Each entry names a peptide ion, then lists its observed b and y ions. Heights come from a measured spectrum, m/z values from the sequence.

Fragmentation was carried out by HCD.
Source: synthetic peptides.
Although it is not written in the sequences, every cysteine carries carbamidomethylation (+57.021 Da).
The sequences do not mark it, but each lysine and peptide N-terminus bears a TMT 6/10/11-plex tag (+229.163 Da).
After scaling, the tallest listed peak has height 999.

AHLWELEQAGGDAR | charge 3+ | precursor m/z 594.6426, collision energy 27
175.119(30) y1
219.637(10) b2^2
238.117(10) y5^2
246.156(320) y2
276.179(30) b3^2
301.207(10) b1
337.664(30) y7^2
361.183(10) y3
369.218(250) b4^2
402.186(10) y8^2
418.204(50) y4
433.740(999) b5^2
438.266(180) b2
458.728(20) y9^2
475.226(390) y5
490.282(400) b6^2
546.263(380) y6
551.350(310) b3
554.803(390) b7^2
616.289(20) y11^2
618.832(260) b8^2
654.351(120) b9^2
674.322(290) y7
682.862(20) b10^2
737.430(90) b4
768.886(30) b12^2
803.364(240) y8
866.472(140) b5
916.448(140) y9
979.556(40) b6
1045.491(80) y10
1108.599(50) b7

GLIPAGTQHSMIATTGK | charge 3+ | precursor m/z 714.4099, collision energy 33
376.276(280) y1
400.276(140) b2
433.297(370) y2
513.360(869) b3
534.345(470) y3
552.822(519) b9^2
587.826(460) y9^2
596.338(999) b10^2
635.393(729) y4
661.858(400) b11^2
681.450(100) b5
706.430(989) y5
718.400(320) b12^2
738.471(100) b6
819.514(480) y6
839.519(100) b7
950.554(320) y7
967.577(589) b8
1037.586(529) y8

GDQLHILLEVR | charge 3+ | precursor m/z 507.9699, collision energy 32
175.119(354) y1
274.187(375) y2
390.714(999) b5^2
402.219(166) b2
403.230(83) y3
440.274(146) y7^2
447.256(333) b6^2
503.798(166) b7^2
516.314(250) y4
530.277(395) b3
560.340(125) b8^2
624.861(125) b9^2
629.398(853) y5
643.361(895) b4
674.395(83) b10^2
742.482(666) y6
780.420(125) b5
879.541(146) y7

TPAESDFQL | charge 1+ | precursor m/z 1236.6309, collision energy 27
260.160(20) y2
331.218(609) b1
407.229(10) y3
499.308(170) b3
609.288(10) y5
628.350(470) b4
715.382(180) b5
738.330(10) y6
830.409(999) b6
906.420(799) y8
977.478(370) b7
1105.536(519) b8

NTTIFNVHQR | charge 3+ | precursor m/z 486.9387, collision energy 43
175.119(490) y1
220.622(100) y3^2
303.178(280) y2
344.213(460) b1
440.236(420) y3
445.261(579) b2
539.305(180) y4
546.308(999) b3
653.348(310) y5
659.393(360) b4
800.416(230) y6
806.461(100) b5
913.500(40) y7
920.504(40) b6

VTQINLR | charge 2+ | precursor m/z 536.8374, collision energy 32
175.119(859) y1
288.203(140) y2
329.239(529) b1
402.246(60) y3
430.286(170) b2
515.330(300) y4
558.345(809) b3
643.389(150) y5
671.429(589) b4
744.436(929) y6
785.472(999) b5
898.556(430) b6

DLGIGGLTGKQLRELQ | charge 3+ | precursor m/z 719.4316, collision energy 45
147.076(200) y1
260.160(50) y2
345.197(999) b1
458.281(220) b2
515.303(609) b3
545.304(60) y4
572.356(10) y7^2
600.867(20) y8^2
628.387(160) b4
651.391(40) y9^2
658.388(50) y5
685.408(130) b5
685.924(70) b10^2
736.443(20) y11^2
742.430(270) b6
749.953(50) b11^2
764.954(30) y12^2
786.447(40) y6
806.495(30) b12^2
821.496(10) y13^2
850.007(30) y14^2
855.514(70) b7
906.549(20) y15^2
956.561(30) b8
1013.583(20) b9
1200.726(40) y8
1301.774(20) y9
1414.858(10) y10
1471.879(10) y11
1528.901(40) y12